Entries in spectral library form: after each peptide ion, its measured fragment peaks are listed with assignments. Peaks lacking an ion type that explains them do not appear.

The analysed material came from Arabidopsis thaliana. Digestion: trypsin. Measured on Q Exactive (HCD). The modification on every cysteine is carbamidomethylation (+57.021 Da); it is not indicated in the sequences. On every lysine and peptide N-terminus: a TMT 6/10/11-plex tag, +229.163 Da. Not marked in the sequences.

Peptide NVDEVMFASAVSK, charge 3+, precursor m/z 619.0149
120.083 100 Imm-F
230.173 31 cleaved tag
376.281 39 y1
443.292 8 b2
463.314 63 y2
558.319 15 b3
562.387 42 y3
633.432 14 y4
687.364 41 b4
720.462 14 y5
758.428 8 a5
786.434 78 b5
791.474 6 y6
917.475 53 b6
Confidence: secure, 99%